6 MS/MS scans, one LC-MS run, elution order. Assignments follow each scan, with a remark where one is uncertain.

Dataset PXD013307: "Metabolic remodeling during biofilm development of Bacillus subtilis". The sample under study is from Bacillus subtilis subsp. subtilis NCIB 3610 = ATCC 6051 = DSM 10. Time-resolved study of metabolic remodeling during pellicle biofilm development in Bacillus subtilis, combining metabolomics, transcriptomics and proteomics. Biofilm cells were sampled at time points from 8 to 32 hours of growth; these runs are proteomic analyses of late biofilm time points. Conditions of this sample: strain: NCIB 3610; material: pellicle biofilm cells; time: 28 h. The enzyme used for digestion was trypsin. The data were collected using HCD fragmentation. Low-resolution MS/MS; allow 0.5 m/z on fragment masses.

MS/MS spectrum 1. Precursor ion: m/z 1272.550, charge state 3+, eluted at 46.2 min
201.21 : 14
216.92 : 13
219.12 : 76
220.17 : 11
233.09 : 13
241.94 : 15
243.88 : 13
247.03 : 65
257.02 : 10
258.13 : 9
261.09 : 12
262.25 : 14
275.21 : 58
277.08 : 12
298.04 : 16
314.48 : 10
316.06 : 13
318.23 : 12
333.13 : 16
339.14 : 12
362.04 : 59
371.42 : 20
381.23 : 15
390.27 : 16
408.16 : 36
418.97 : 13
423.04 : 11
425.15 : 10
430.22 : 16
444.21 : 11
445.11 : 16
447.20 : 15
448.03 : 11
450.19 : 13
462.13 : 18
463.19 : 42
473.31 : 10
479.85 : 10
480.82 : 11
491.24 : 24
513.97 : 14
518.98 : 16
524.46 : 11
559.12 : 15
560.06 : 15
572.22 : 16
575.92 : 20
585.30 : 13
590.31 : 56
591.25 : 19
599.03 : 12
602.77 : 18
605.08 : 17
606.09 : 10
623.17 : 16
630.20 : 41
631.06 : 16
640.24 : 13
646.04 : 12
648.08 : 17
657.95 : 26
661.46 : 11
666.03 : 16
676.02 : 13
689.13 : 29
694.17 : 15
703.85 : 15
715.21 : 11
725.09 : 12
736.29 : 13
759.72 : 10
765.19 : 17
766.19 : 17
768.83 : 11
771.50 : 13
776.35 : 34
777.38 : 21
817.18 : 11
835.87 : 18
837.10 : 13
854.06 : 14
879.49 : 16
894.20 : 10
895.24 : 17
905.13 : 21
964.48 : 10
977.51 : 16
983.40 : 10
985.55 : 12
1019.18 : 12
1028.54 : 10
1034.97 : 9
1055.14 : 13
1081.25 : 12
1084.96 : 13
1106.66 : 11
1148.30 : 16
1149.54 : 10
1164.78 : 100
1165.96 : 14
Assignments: 275.21 y2 +KK, 390.27 y3 +D, 491.24 y4 +T, 590.31 y5 +V, 776.35 y7 +SV, 1164.78 y19++, 247.03 b2 +M(+15.99)V, 362.04 b3 +D, 463.19 b4 +T, 623.17 b5 +C(+57.02), 694.17 b6 +A, 765.19 b7 +A, 894.20 b8 +E, 572.22 y5-H2O, 445.11 b4-H2O, 605.08 b5-H2O, 219.12 a2, 591.25 y5 isotope, 777.38 y7 isotope
Best match: M(+15.99)VDTC(+57.02)AAEFESETPYFYSTYEEENESVVTDKK at M+1
Chance of being right: 98%
Elemental formula: C165H240N36O64S2; Matched intensity: 37%; Taxon: Bacillus subtilis; Order not shown by the fragments: M1-V2, F9-T13, P14-E25, S26-V27

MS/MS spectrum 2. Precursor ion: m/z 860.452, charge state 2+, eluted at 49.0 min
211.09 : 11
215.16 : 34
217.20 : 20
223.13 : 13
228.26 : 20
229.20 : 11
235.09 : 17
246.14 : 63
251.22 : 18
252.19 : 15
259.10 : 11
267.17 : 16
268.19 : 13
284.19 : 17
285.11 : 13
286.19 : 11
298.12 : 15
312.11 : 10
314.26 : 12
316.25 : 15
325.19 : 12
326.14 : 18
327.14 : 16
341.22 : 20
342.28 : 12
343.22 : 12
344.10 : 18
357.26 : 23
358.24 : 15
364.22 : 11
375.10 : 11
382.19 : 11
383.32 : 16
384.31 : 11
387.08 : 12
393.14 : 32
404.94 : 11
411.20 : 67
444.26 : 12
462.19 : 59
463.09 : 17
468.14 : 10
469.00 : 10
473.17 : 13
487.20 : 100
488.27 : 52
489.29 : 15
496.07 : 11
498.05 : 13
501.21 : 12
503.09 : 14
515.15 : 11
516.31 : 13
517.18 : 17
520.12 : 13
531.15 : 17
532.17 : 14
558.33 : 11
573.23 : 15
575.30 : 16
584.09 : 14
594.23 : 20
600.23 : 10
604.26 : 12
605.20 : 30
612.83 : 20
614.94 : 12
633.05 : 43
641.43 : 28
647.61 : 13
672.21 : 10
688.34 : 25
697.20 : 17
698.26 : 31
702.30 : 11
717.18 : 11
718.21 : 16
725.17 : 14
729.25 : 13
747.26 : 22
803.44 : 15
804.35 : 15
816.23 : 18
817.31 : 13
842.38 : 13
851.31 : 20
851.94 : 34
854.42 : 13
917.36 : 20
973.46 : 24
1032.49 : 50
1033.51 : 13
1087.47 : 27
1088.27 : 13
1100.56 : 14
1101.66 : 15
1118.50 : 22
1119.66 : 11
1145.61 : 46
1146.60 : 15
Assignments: 246.14 y2 +VK, 375.10 y3 +E, 462.19 y4 +S, 575.30 y5 +I, 688.34 y6 +L, 803.44 y7 +D, 973.46 y9 +GL, 487.20 y9++, 1087.47 y10 +N, 641.43 y12++ +GH, 698.26 y13++ +I, 211.09 b2 +LD(-18.01), 326.14 b3 +D, 496.07 b5 +IG, 747.26 b7 +HN, 917.36 b9 +GL, 1032.49 b10 +D, 1145.61 b11 +L, 729.25 b7-H2O, 298.12 a3, 468.14 a5, 605.20 a6, 851.31 parent-H2O++, 463.09 y4 isotope, 1033.51 b10 isotope, 1146.60 b11 isotope
Best match: LD(-18.01)DIGHNGLDLISEVK
Chance of being right: 55%
Other candidates: LDD(-18.01)IGHNGLDLISEVK - 30%
Taxon: Bacillus subtilis

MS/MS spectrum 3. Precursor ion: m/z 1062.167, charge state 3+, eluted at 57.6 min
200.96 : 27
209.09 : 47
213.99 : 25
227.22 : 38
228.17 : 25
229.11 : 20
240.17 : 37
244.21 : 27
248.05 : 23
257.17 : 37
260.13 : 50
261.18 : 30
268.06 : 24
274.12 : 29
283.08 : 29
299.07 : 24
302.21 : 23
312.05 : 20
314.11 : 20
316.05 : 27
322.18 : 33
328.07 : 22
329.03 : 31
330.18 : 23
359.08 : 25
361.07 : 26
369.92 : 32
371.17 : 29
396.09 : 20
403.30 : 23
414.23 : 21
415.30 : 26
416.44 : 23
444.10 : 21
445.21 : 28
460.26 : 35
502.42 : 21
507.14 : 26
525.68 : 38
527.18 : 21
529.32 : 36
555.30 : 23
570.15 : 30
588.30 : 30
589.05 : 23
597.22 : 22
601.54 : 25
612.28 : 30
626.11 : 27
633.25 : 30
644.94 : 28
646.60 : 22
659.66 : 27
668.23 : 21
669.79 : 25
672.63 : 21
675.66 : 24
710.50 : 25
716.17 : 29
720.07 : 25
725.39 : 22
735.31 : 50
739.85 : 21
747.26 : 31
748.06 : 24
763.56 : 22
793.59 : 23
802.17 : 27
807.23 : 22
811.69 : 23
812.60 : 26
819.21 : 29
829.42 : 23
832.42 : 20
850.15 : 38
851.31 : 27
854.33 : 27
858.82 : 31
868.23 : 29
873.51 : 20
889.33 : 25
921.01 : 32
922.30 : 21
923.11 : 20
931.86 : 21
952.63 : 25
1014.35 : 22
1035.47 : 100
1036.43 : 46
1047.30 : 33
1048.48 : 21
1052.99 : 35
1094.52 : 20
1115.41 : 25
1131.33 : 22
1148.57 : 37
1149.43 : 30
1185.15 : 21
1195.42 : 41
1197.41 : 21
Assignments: 260.13 y2 +IK, 460.26 y4 +AE, 588.30 y5 +Q, 735.31 y6 +F, 1035.47 y9 +NAD, 1148.57 y10 +L, 1115.41 b10, 747.26 b13++ +SYQ, 668.23 b7-H2O, 858.82 b15-H2O++, 1036.43 y9 isotope, 1149.43 y10 isotope
Best match: GSLEDSPHYESYQQLAETLNADFQAEIK at M+1
Chance of being right: 95%
Elemental formula: C139H207N35O51; Matched intensity: 17%; Taxon: Bacillus subtilis; Order not shown by the fragments: G1-E10, S11-Q13, Q14-T18, N20-D22, A25-E26, I27-K28

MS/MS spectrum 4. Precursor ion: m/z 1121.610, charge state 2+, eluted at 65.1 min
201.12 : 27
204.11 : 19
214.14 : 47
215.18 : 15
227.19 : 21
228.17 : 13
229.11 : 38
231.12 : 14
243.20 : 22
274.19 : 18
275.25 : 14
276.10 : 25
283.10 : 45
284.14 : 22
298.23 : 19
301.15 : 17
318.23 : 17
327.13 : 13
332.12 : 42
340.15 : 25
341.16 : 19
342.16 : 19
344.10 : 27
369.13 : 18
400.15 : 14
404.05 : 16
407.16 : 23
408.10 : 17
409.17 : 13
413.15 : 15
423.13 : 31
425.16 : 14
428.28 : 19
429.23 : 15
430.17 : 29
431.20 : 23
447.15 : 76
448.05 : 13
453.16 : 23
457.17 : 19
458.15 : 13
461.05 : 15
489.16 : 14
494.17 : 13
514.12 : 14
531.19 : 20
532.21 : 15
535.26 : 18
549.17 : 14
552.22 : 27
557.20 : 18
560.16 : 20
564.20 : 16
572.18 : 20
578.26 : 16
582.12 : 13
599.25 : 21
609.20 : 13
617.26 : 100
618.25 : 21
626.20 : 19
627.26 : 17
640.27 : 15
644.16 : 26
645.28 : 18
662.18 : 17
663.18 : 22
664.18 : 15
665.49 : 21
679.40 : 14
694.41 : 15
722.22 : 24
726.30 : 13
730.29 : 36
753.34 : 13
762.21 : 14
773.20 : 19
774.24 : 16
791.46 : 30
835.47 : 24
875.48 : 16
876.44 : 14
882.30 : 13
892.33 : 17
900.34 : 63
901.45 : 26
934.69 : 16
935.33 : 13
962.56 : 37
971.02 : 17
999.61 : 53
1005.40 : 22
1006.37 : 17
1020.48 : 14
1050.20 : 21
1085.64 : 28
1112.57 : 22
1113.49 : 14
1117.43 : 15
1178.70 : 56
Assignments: 204.11 y2 +GK, 332.12 y4 +GA, 447.15 y5 +N(+0.98), 560.16 y6 +L, 617.26 y7 +G, 730.29 y8 +I, 900.34 y10 +GL, 999.61 y11 +V, 214.14 b2 +NV, 301.15 b3 +S, 549.17 b5 +FT, 662.18 b6 +L, 791.46 b7 +E, 599.25 y7-H2O, 283.10 b3-H2O, 531.19 b5-H2O, 430.17 b4-H2O or y5-NH3, 618.25 y7 isotope, 901.45 y10 isotope
Best match: NVSFTLEPNQIVGLIGLN(+0.98)GAGK
Chance of being right: 99%
Elemental formula: C100H164N26O32; Matched intensity: 31%; Taxon: Bacillus subtilis; Order not shown by the fragments: N1-V2, F4-T5, P8-I11, G13-L14, G19-A20, G21-K22

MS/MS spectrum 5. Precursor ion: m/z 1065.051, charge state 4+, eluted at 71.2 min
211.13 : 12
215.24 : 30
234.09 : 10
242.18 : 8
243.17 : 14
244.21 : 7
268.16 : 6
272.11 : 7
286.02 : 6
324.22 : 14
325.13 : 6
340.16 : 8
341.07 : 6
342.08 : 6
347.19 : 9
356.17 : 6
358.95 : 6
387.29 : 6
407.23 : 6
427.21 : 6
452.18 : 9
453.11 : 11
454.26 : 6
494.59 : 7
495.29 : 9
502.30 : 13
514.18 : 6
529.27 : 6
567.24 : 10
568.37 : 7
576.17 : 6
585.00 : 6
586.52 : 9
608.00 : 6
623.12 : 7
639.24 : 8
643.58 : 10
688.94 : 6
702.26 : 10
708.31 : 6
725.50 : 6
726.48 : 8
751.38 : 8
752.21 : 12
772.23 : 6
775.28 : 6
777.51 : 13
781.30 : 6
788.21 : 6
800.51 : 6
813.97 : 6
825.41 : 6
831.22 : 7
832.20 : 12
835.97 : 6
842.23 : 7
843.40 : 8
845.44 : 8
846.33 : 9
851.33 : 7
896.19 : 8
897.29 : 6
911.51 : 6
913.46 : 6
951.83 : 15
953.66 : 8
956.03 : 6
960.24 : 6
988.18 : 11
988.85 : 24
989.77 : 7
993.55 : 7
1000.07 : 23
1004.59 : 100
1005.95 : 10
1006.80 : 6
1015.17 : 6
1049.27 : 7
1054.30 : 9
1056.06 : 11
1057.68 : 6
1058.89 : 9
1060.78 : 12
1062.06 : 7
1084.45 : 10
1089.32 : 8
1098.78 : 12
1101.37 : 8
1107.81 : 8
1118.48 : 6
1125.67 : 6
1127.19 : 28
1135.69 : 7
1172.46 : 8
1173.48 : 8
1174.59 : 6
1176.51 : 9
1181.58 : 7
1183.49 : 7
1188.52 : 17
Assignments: 234.09 y2 +SK, 347.19 y3 +L, 851.33 y7, 1101.37 y9 +LH, 1172.46 y10 +A, 777.51 y14++, 1176.51 y21++, 243.17 b2 +EI, 340.16 b3 +P, 453.11 b4 +I, 781.30 b7 +LQS, 1054.30 b10 +ADS, 1173.48 b11-H2O, 215.24 a2
Best match: EIPILQSADSHTTIWVLVHEADM(+15.99)VPAVNALHEVFELSK at M+2
Chance of being right: 85%
Other candidates: EIPILQSADSHTTIWVLVHEADM(+15.99)VPAVN(+0.98)ALHEVFELSK at M+1 - 10%
Elemental formula: C192H300N48O59S; Matched intensity: 16%; Order not shown by the fragments: E1-I2, L5-S7, A8-S10, H11-L17, V18-V24, P25-N28, L30-H31, E32-E35, S37-K38

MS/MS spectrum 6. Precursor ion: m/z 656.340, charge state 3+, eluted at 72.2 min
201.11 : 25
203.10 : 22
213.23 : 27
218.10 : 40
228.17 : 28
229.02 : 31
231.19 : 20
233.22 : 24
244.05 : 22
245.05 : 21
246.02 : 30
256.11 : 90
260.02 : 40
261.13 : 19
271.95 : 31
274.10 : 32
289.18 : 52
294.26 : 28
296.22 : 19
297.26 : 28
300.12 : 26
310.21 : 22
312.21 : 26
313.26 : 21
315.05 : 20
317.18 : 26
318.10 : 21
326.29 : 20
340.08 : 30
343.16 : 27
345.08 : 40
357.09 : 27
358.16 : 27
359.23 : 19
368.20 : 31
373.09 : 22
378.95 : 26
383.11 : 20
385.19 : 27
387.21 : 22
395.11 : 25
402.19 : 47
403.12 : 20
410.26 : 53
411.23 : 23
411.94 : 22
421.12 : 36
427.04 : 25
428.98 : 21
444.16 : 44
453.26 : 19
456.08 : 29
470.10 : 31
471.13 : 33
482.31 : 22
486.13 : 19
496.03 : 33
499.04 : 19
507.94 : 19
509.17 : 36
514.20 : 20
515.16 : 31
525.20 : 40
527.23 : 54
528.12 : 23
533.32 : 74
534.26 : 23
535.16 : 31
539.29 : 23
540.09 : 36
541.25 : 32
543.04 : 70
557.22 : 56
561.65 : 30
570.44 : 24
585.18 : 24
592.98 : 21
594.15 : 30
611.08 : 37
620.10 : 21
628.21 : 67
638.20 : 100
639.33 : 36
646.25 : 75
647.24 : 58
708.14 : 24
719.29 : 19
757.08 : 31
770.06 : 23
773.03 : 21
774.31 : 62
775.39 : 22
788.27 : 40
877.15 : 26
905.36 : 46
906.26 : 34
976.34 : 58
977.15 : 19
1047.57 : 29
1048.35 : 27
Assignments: 218.10 y2 +AK, 289.18 y3 +A, 402.19 y4 +I, 533.32 y5 +M, 646.25 y6 +L, 774.31 y7 +Q, 905.36 y8 +M, 976.34 y9 +A, 1047.57 y10 +A, 203.10 b2 +DS, 274.10 b3 +A, 421.12 b4 +F, 719.29 b7 +LNA, 496.03 b10++ +SLA, 385.19 y4-NH3, 246.02 a3, 775.39 y7 isotope, 977.15 y9 isotope
Best match: DSAFLNASLAAMQLMIAAK at M+1
Chance of being right: 70%
Other candidates: DSAFLN(+0.98)ASLAAMQLMIAAK - 10%